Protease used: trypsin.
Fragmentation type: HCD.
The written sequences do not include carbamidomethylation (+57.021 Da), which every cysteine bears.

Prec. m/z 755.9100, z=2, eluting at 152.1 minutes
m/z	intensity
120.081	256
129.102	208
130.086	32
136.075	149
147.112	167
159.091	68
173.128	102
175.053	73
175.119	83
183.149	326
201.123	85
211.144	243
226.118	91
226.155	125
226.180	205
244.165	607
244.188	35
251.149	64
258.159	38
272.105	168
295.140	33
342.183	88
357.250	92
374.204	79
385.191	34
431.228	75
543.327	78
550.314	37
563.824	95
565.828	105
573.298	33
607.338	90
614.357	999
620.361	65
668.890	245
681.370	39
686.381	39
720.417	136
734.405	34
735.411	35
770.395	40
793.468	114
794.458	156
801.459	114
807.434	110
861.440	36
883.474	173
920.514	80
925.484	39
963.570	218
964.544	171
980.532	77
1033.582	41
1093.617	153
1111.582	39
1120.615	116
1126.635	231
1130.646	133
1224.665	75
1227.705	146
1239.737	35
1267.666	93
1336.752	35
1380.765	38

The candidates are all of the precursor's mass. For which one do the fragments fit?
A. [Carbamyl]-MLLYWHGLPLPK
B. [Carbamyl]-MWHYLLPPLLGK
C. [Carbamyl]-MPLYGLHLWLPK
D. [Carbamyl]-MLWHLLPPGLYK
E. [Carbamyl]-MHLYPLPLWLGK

Option C. Matched ions (b and y): 7 for A, 4 for B, 15 for C, 4 for D and 4 for E.

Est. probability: 0.99
Marked peaks:
ion	m/z
y2	244.165
y11++	668.890
y9	1126.635
y8	963.570
y1-H2O	129.102
b2	272.105
y1	147.112
Imm-Y	136.075
y2-H2O	226.155
y6	793.468
y9++	563.824
b10	1267.666
y3	357.250
PLY internal	374.204
y4	543.327
PLYG internal	431.228
b1	175.053
Imm-W	159.091
y10++	620.361
PLYGLH internal	681.370
LHLW internal	550.314
y10	1239.737
b3	385.191
y1-NH3	130.086